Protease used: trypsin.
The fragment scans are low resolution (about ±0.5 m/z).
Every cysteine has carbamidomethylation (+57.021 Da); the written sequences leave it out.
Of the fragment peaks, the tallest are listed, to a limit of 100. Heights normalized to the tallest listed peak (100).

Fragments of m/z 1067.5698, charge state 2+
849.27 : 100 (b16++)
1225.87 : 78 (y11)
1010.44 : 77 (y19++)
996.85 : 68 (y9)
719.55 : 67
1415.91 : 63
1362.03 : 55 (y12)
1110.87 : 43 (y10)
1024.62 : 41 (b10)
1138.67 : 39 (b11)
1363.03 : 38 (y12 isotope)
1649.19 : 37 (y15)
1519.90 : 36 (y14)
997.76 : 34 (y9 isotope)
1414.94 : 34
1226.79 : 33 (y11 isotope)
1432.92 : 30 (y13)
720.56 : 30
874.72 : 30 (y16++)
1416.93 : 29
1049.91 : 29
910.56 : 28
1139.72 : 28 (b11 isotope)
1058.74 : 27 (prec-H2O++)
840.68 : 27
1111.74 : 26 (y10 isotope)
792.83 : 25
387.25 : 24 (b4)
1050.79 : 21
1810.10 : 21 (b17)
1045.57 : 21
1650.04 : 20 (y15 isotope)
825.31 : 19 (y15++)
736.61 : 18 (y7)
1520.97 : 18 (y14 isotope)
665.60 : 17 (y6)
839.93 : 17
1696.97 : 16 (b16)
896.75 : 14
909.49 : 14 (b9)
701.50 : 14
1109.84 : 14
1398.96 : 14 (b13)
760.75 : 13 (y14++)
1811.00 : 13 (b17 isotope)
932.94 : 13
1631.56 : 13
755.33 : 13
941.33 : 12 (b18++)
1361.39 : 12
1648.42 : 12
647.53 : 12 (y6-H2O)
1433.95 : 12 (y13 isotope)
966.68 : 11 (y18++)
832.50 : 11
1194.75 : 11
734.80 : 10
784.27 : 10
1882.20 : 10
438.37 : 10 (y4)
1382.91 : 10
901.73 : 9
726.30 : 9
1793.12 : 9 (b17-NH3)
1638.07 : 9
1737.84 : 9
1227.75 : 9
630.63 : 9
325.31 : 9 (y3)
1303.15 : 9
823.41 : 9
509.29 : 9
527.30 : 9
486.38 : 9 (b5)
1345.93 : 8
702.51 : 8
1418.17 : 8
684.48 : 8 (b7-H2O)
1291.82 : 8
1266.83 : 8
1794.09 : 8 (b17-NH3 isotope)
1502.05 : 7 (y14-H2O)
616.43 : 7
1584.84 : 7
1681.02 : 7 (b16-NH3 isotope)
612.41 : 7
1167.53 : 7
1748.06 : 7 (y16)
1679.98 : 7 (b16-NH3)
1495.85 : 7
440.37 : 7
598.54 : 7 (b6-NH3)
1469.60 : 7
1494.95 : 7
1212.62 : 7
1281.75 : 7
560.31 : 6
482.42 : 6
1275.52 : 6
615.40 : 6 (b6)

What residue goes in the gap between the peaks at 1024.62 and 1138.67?
With a residue mass of 114.04, asparagine (N) matches the gap of 114.05.

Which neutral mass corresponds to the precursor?
Using (m/z − 1.00728) × 2, the mass is 2133.125 Da.

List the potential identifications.
1. DSIAVESAK(+8.01)DNPYANLIAVK(+8.01) (0.99)

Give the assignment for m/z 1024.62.
Identity of m/z 1024.62: b10 - the first 10 residues (DSIAVESAKD), charge 1+.

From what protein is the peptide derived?
Lipoprotein (NWMN_0782, A0A0H3K6X5), residues 217 to 236.

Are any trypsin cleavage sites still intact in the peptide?
The peptide contains none.

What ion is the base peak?
The ion b16++ gives the peak at m/z 849.27; it corresponds to the first 16 residues (DSIAVESAKDNPYANL), charge 2+.